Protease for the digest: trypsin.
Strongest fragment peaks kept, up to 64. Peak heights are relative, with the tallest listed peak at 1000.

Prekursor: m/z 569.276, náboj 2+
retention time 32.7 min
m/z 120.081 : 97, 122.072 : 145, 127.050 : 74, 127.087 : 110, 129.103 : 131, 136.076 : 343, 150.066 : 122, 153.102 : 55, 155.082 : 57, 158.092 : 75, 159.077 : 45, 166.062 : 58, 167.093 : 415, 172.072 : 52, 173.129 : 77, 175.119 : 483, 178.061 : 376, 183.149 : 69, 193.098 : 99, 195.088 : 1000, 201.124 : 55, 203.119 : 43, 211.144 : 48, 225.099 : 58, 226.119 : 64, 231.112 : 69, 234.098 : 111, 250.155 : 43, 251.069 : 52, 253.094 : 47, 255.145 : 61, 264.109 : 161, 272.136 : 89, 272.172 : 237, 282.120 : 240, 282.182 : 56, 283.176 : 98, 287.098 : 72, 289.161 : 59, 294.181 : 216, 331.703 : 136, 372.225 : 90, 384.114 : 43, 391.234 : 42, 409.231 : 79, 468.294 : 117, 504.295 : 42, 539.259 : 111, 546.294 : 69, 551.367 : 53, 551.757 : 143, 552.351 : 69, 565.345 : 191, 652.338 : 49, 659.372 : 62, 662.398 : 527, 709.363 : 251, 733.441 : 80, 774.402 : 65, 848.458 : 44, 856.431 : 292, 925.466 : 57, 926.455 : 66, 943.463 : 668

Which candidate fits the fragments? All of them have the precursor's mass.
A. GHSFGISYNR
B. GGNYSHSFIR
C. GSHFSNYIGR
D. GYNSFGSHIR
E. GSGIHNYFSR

Option A, GHSFGISYNR. Matches (b and y ions) = 9 for A, 2 for B, 4 for C, 1 for D and 1 for E.

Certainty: confident
Ions assigned:
  195.088 b(2)
  943.463 y(8)
  175.119 y(1)
  167.093 a(2)
  136.076 Imm-Y
  856.431 y(7)
  709.363 y(6)
  282.120 b(3)
  264.109 b(3)-H2O
  539.259 y(4)
  120.081 Imm-F
  272.136 y(2)-NH3
  173.129 internal IS-CO
  158.092 y(1)-NH3
  289.161 y(2)
  225.099 internal HS
  201.124 internal IS
  652.338 y(5)
Another precursor seems to contribute: GGGDDAPPPVPR/2 at m/z 567.78, with b(3) 172.072, y(2) 272.172, b(4) 287.098, y(4) 468.294, y(5) 565.345, y(6) 662.398, y(8) 848.458